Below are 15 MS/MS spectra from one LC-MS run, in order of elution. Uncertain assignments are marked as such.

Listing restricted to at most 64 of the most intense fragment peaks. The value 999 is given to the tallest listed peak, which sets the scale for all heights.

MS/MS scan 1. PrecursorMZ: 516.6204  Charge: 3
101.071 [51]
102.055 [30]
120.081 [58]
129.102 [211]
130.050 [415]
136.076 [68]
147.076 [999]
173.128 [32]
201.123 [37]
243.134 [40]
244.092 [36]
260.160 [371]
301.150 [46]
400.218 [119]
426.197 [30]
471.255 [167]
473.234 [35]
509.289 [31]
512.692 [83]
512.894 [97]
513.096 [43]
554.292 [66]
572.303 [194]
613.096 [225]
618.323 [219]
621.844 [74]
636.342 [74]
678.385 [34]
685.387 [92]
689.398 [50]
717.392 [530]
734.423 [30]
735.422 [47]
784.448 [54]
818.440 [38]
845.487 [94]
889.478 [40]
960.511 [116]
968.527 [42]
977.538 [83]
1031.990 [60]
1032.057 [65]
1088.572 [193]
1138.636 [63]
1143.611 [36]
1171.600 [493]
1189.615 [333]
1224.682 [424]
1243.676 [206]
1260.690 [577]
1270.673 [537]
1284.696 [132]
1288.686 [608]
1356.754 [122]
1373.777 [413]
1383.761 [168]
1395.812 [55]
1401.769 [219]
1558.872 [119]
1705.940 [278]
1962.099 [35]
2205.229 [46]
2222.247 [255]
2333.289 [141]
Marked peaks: 101.071 immonium Q, 120.081 immonium F, 130.050 y1-NH3, 147.076 y1, 173.128 TV-CO internal, 201.123 TV internal, 243.134 y2-NH3, 244.092 DQ internal, 260.160 y2, 301.150 b3, 400.218 b4, 471.255 b5, 473.234 KDQT internal, 618.323 b6, 689.398 a7, 717.392 b7, 845.487 b8, 960.511 b9, 1088.572 b10, 1171.600 b11-H2O, 1189.615 b11, 1260.690 a12, 1270.673 b12-H2O, 1288.686 b12, 1373.777 a13, 1383.761 b13-H2O, 1401.769 b13
Top hit: KGDVAFVKDQTVIQ [secure, 99%]
Mods: none; Precursor error: +2.5 ppm; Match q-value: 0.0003; Organism: Bos taurus

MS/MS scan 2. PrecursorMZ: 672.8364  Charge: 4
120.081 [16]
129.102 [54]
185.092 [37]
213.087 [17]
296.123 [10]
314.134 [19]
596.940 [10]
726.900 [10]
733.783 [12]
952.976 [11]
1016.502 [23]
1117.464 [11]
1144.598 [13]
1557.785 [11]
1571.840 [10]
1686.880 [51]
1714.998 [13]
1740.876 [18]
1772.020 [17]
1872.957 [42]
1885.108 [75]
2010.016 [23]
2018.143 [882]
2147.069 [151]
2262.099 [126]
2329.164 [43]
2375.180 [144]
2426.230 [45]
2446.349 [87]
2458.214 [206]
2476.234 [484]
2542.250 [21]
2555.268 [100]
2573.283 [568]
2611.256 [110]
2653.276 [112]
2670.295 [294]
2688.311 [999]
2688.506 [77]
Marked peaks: 185.092 a2, 213.087 b2, 296.123 b3-H2O, 314.134 b3, 1016.502 y8, 1117.464 b9, 1144.598 y9, 1571.840 y12, 1686.880 y13, 1872.957 y14, 2010.016 y15, 2147.069 y16, 2262.099 y17, 2375.180 y18, 2458.214 y19-H2O, 2476.234 y19, 2555.268 y20-H2O, 2573.283 y20, 2688.311 p
Top hit: DPTLDHHWDLWKKTYGKQYKE [secure, 99%]
Mods: none; Precursor error: +1.2 ppm; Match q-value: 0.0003; Organism: Bos taurus

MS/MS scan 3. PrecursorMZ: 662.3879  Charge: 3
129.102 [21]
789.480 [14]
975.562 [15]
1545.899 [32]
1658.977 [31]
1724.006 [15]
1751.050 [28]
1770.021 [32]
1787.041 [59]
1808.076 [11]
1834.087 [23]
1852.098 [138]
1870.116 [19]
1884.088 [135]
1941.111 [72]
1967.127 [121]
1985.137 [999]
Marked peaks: 789.480 y7, 975.562 y8, 1545.899 y13, 1658.977 y14, 1724.006 b15, 1770.021 y15-NH3, 1787.041 y15, 1834.087 b16-H2O, 1852.098 b16, 1884.088 y16, 1985.137 p
Top hit: TPQIKEISLWKKTGLKD [secure, 99%]
Mods: none; Precursor error: +3.1 ppm; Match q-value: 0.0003; Organism: Bos taurus

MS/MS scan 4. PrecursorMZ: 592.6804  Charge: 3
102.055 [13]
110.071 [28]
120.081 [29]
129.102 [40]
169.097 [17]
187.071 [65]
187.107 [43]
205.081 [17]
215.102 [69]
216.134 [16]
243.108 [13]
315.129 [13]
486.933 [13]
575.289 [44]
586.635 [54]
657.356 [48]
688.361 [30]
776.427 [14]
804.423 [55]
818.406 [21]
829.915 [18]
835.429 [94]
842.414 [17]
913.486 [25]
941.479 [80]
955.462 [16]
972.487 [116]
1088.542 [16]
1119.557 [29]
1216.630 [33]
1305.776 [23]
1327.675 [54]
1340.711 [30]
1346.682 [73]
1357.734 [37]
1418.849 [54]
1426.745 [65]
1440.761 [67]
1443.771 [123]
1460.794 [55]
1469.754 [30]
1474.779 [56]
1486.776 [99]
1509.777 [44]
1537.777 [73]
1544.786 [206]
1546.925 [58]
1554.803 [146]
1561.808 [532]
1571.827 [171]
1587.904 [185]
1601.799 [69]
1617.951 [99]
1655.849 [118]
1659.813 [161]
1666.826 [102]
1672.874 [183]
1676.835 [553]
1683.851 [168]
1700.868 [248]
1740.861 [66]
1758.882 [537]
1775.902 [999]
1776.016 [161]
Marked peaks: 102.055 immonium E, 110.071 immonium H, 1305.776 y11, 1418.849 y12, 1546.925 y13, 1587.904 b14, 1617.951 y14, 1776.016 p
Top hit: GTAQIQRLIIAREHIG [favoured, 70%]; or KSRERKRKRSSSRD [outside chance, 10%]
Probable second peptide in the scan: VDSKNIFHFKINQEG, charge 3, m/z 592.64; its peaks: 205.081 y2, 215.102 b2, 657.356 b6, 688.361 y6, 804.423 b7, 835.429 y7, 941.479 b8, 972.487 y8, 1088.542 b9, 1119.557 y9, 1346.682 y11, 1443.771 b12, 1474.779 y12, 1561.808 y13, 1571.827 b13, 1676.835 y14, 1700.868 b14

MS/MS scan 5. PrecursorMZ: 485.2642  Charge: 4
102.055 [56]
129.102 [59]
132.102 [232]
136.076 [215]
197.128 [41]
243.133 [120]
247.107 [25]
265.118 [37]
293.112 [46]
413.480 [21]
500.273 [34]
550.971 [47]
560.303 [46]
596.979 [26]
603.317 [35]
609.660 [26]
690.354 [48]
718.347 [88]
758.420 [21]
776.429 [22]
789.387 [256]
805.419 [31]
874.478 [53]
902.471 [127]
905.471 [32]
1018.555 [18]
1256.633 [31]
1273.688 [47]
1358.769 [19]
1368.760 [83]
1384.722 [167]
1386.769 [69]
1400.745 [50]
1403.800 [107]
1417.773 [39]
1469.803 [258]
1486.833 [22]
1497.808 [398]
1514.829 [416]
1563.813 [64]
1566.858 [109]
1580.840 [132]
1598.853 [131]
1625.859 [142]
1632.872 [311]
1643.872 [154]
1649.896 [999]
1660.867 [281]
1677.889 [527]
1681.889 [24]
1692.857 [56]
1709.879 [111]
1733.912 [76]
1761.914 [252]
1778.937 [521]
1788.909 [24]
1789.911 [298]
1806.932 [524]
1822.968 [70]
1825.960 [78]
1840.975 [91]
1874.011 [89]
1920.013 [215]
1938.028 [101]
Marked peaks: 102.055 immonium E, 132.102 y1, 136.076 immonium Y, 243.133 y2-H2O, 265.118 YE-CO internal, 293.112 YE internal, 690.354 a6, 718.347 b6, 789.387 b7, 874.478 a8, 902.471 b8, 1018.555 y8-H2O, 1273.688 b11, 1358.769 a12, 1368.760 b12-H2O, 1386.769 b12, 1486.833 a13, 1497.808 b13-NH3, 1514.829 b13, 1649.896 a14, 1660.867 b14-NH3, 1677.889 b14, 1778.937 a15, 1788.909 b15-H2O, 1789.911 b15-NH3, 1806.932 b15, 1822.968 y15-H2O, 1840.975 y15, 1938.028 p
Top hit: PSDRVYALKDKLQYEL [secure, 99%]
Mods: none; Precursor error: +1.0 ppm; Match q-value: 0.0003; Organism: Bos taurus

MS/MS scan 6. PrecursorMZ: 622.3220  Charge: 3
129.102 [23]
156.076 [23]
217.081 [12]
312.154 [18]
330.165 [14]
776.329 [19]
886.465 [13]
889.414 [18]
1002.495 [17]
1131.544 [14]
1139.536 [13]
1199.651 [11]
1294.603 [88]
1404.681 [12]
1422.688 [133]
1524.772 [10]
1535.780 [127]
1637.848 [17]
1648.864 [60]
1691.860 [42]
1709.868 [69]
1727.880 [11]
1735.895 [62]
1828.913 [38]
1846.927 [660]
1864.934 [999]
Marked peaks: 156.076 y1, 217.081 b2, 312.154 b3-H2O, 330.165 b3, 776.329 y6, 889.414 y7, 1002.495 y8, 1131.544 y9, 1294.603 y10, 1404.681 y11-H2O, 1422.688 y11, 1535.780 y12, 1648.864 y13, 1691.860 b14-H2O, 1709.868 b14, 1735.895 y14, 1864.934 p
Top hit: ESIIKYELLYREGDH [secure, 99%]
Mods: none; Precursor error: +4.0 ppm; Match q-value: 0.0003; Organism: Bos taurus

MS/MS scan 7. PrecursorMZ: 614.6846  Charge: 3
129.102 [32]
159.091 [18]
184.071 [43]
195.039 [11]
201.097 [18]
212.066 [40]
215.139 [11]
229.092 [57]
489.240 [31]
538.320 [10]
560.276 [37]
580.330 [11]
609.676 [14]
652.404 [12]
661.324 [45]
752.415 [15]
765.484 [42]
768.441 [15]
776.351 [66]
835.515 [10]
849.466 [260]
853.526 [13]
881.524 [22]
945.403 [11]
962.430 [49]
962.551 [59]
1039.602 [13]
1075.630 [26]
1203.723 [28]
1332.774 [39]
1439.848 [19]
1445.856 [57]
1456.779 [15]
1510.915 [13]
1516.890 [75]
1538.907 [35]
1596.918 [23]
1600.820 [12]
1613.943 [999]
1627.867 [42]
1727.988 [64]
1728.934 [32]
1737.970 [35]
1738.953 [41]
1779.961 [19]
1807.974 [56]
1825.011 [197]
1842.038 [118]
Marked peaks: 201.097 a2, 212.066 b2-NH3, 229.092 b2, 538.320 y10 2+, 652.404 PALEKL internal, 752.415 y7, 768.441 b14-H2O 2+, 849.466 y8, 962.551 y9, 1075.630 y10, 1203.723 y11, 1332.774 y12, 1445.856 y13, 1516.890 y14, 1596.918 y15-NH3, 1613.943 y15, 1727.988 y16, 1842.038 p
Top hit: NNPALEKLLPHIRGNVG [secure, 99%]
Mods: none; Precursor error: +2.6 ppm; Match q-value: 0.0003
Probable second peptide in the scan: ELHKFLIWDTAGQER, charge 3, m/z 614.99; its peaks: 489.240 y4, 560.276 y5, 661.324 y6, 776.351 y7, 881.524 b7, 962.430 y8, 1600.820 y13

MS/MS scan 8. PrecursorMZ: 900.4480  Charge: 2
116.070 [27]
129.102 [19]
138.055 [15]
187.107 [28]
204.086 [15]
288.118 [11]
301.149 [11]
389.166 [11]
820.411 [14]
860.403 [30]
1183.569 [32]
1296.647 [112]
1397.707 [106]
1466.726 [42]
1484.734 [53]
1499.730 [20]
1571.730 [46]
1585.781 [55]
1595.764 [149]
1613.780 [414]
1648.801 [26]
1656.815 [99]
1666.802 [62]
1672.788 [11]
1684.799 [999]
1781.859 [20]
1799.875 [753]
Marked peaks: 116.070 y1, 187.107 y2, 288.118 SEA internal, 301.149 b3, 389.166 TSEA internal, 1183.569 b10, 1296.647 b11, 1397.707 b12, 1466.726 b13-H2O, 1484.734 b13, 1499.730 y13, 1585.781 a14, 1595.764 b14-H2O, 1613.780 b14, 1656.815 a15, 1666.802 b15-H2O, 1684.799 b15, 1799.875 p
Top hit: KGDSSIRYFEITSEAP [probable, 90%]
Mods: none; Precursor error: +4.3 ppm; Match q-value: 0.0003; Organism: Bos taurus

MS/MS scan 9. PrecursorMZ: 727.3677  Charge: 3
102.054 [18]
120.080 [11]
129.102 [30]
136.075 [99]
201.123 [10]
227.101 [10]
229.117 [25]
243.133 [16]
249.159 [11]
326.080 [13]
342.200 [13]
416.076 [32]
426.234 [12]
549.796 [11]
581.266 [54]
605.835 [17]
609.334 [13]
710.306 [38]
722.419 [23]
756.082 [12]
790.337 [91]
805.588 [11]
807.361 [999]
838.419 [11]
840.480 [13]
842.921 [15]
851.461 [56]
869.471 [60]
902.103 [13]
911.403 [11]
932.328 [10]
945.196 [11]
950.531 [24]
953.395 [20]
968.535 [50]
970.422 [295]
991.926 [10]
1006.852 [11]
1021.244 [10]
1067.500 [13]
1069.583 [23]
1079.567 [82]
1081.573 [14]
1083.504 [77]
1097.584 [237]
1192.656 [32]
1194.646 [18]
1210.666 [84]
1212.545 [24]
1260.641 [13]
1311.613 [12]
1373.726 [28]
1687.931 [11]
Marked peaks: 102.054 a1, 136.075 immonium Y, 201.123 EV-CO internal, 227.101 PE internal, 229.117 EV internal, 243.133 LE internal, 342.200 LEV internal, 426.234 b7-H2O 2+, 581.266 y4, 605.835 b10 2+, 609.334 b5-H2O, 710.306 y5, 722.419 b6-H2O, 790.337 y6-NH3, 807.361 y6, 851.461 b7-H2O, 869.471 b7, 950.531 b8-H2O, 953.395 y7-NH3, 968.535 b8, 970.422 y7, 1069.583 a9, 1079.567 b9-H2O, 1083.504 y8, 1097.584 b9, 1192.656 b10-H2O, 1210.666 b10, 1212.545 y9, 1311.613 y10, 1373.726 b11
Top hit: EQKQLLEVELYPEYREN [probable, 90%]
Mods: none; Precursor error: +0.7 ppm; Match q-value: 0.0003; Organism: Bos taurus

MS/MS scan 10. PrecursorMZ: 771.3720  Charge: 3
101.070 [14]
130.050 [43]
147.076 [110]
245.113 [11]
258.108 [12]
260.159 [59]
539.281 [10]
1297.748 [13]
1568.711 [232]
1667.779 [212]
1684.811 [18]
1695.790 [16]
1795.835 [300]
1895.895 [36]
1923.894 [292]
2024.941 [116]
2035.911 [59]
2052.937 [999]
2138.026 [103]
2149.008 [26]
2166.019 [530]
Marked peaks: 101.070 immonium Q, 130.050 y1-NH3, 147.076 y1, 258.108 QE internal, 260.159 y2, 1568.711 b12, 1667.779 b13, 1795.835 b14, 1895.895 a15, 1923.894 b15, 2024.941 a16, 2035.911 b16-NH3, 2052.937 b16, 2138.026 a17, 2149.008 b17-NH3, 2166.019 b17
Top hit: LEDFRDRVYQMDVQQELQ [probable, 90%]
Mods: none; Precursor error: +1.7 ppm; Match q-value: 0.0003; Organism: Bos taurus

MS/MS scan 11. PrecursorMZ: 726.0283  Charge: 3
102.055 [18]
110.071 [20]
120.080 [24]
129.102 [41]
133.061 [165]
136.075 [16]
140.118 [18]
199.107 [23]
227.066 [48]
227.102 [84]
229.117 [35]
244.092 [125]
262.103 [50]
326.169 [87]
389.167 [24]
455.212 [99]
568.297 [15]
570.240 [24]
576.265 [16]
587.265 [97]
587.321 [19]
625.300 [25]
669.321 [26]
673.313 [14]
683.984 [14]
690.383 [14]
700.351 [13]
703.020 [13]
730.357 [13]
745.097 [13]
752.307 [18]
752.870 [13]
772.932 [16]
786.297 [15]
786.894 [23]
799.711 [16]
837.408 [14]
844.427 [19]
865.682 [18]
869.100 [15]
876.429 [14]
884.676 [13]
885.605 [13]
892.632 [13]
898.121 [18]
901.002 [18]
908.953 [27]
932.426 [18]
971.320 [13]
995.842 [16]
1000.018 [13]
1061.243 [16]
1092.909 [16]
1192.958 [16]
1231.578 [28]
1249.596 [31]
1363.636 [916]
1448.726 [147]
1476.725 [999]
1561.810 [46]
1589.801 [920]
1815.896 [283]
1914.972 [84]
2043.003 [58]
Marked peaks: 102.055 immonium E, 110.071 immonium H, 120.080 immonium F, 133.061 y1, 136.075 immonium Y, 199.107 PE-CO internal, 227.102 PE internal, 229.117 EV internal, 244.092 y2-H2O, 262.103 y2, 326.169 PEV internal, 455.212 PEVE internal, 570.240 y5-NH3, 587.265 y5, 625.300 b11 2+, 673.313 b12-H2O 2+, 700.351 y6, 730.357 b13-NH3 2+, 786.894 b14-NH3 2+, 1231.578 b11-H2O, 1249.596 b11, 1363.636 b12, 1448.726 a13, 1476.725 b13, 1561.810 a14, 1589.801 b14, 1815.896 b16, 1914.972 b17
Top hit: STDYHARFATVNILPEVEN [probable, 90%]
Mods: none; Precursor error: +1.6 ppm; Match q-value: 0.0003; Organism: Bos taurus

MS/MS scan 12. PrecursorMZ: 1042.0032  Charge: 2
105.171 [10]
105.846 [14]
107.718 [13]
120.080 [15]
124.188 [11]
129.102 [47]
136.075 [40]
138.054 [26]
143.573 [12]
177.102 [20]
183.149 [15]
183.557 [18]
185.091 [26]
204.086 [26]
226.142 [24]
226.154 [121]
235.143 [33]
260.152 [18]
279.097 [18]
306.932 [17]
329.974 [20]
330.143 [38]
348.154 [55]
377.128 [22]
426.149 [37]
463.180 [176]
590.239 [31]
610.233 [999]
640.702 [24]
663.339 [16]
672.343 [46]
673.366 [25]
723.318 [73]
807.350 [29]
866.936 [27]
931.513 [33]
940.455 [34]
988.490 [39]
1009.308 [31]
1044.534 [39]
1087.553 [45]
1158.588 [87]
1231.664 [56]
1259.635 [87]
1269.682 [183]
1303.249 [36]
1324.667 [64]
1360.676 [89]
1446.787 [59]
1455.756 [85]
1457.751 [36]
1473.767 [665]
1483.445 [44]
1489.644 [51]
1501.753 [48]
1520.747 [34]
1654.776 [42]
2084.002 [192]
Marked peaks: 120.080 immonium F, 136.075 immonium Y, 177.102 a2, 185.091 PS internal, 226.154 PK internal, 279.097 YD internal, 330.143 PSY-H2O internal, 348.154 PSY internal, 426.149 y3, 463.180 PSYD internal, 610.233 y5, 723.318 y6, 988.490 b9, 1087.553 b10, 1158.588 b11, 1259.635 b12, 1360.676 b13, 1455.756 b14-H2O, 1473.767 b14
Top hit: GFPKPPSYNVATTLPSYDE [probable, 90%]
Mods: none; Precursor error: -1.3 ppm; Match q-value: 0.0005; Organism: Bos taurus

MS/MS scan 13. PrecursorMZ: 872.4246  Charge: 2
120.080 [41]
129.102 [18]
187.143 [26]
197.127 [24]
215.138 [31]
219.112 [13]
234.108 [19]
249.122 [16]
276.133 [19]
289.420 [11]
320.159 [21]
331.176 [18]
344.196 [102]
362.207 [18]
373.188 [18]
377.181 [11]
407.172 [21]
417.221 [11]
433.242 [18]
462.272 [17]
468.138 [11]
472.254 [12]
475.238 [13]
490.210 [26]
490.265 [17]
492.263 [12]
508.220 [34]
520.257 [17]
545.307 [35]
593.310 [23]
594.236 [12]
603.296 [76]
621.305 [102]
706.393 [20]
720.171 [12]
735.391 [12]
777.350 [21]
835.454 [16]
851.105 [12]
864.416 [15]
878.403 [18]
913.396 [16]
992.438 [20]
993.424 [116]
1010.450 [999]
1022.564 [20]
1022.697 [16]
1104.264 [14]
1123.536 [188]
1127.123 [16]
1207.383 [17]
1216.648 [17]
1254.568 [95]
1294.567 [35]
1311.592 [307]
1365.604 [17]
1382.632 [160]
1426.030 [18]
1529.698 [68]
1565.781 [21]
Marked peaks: 120.080 immonium F, 187.143 a2, 197.127 b2-H2O, 215.138 b2, 219.112 FA internal, 234.108 y2, 249.122 TF internal, 276.133 FAG internal, 320.159 TFA internal, 344.196 b3-H2O, 362.207 b3, 373.188 AGMI internal, 377.181 TFAG internal, 407.172 FAGM internal, 417.221 PYR internal, 433.242 b4, 462.272 a5, 472.254 b5-H2O, 490.265 b5, 593.310 a6, 594.236 y6, 603.296 b6-H2O, 621.305 b6, 913.396 y8, 992.438 y9-H2O, 993.424 y9-NH3, 1010.450 y9, 1123.536 y10, 1254.568 y11, 1294.567 y12-NH3, 1311.592 y12, 1365.604 y13-NH3, 1382.632 y13, 1529.698 y14
Top hit: ITFAGMIPYRTSGDTN [secure, 99%]
Mods: none; Precursor error: +2.8 ppm; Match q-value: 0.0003; Organism: Bos taurus

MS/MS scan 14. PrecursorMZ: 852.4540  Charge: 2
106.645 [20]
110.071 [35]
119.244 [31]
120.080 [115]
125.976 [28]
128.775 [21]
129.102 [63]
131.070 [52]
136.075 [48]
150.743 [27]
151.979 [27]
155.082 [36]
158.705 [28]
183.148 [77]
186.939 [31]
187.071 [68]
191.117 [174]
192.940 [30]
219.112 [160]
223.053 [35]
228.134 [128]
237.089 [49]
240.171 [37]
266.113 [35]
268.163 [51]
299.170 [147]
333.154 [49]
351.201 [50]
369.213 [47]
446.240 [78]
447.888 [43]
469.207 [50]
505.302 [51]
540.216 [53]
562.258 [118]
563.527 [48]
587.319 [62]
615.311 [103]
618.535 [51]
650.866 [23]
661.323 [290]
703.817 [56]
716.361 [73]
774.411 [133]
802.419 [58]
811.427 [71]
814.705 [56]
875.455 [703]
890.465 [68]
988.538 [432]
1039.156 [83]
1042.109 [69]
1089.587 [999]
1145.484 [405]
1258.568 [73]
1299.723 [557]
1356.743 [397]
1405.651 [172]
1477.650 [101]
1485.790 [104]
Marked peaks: 120.080 immonium F, 155.082 GP internal, 187.071 EG internal, 191.117 a2, 219.112 b2, 268.163 GPI internal, 369.213 GPIT internal, 562.258 y5, 587.319 a6, 615.311 b6, 661.323 y6, 716.361 b7, 774.411 y7, 811.427 b8-H2O, 875.455 y8, 988.538 y9, 1089.587 y10, 1299.723 y12, 1356.743 y13, 1485.790 y14
Top hit: AFEGPITITIVNRDGT [secure, 99%]
Mods: none; Precursor error: +2.6 ppm; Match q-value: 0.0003; Organism: Bos taurus

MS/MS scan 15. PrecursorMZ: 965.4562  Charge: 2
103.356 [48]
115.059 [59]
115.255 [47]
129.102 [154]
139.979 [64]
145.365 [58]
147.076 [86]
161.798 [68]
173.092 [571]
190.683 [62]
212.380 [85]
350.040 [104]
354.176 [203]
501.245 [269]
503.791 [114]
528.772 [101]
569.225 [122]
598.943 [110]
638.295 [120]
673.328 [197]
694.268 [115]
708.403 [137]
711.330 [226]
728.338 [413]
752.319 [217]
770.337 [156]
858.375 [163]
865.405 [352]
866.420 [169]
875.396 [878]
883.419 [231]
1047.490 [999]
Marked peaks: 173.092 b2, 354.176 PQQ internal, 501.245 PQQF internal, 673.328 y6, 711.330 PYSSYI internal, 728.338 PYNPQQ internal, 752.319 b7-H2O, 770.337 b7, 865.405 b8-H2O, 883.419 b8, 1047.490 y9
Top hit: ATPYSSYIPYNPQQFPG [probable, 90%]
Mods: none; Precursor error: +1.7 ppm; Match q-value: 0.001; Organism: Bos taurus

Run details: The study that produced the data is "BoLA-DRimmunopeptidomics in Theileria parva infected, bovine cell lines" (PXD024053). The sample is from Bos taurus. The peptides were measured without protease digestion.